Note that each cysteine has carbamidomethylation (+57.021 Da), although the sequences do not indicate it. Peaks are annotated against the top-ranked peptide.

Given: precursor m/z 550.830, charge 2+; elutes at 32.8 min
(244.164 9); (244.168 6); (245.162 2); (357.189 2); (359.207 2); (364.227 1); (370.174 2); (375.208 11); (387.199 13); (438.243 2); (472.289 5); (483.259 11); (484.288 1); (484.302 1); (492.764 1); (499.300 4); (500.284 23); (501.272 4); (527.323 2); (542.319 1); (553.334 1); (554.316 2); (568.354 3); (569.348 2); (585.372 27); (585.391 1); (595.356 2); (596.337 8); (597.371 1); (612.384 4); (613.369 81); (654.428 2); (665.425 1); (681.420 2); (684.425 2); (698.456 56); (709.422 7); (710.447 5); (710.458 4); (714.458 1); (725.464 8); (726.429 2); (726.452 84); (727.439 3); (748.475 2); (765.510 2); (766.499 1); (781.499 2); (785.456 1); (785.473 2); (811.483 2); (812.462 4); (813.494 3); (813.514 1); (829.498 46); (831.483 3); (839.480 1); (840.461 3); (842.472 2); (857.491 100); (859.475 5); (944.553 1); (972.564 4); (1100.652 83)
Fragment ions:
244.164  y2
375.208  y3
714.458  y6
944.553  y8
387.199  b3
500.284  b4
613.369  b5
726.452  b6
857.491  b7
370.174  b3-NH3
483.259  b4-NH3
595.356  b5-H2O
596.337  b5-NH3
709.422  b6-NH3
839.480  b7-H2O
840.461  b7-NH3
359.207  a3
472.289  a4
585.372  a5
698.456  a6
829.498  a7
542.319  parent-NH3++
1100.652  parent
Candidate peptides:
  RTEIIIMPK 99%
PTMs: none | Chemical formula: C49H89N13O13S | Share of listed intensity explained: 85% | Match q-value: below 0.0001 | Neutral mass: 1099.645 Da | Order not shown by the fragments: T2-E3, P8-K9

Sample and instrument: The sample material stems from Chryseobacterium nematophagum. Recorded for this sample: material: culture supernatant (secreted proteins); time: overnight culture; extract: TCA precipitation. The digest was prepared with trypsin. These spectra were measured on timsTOF HT.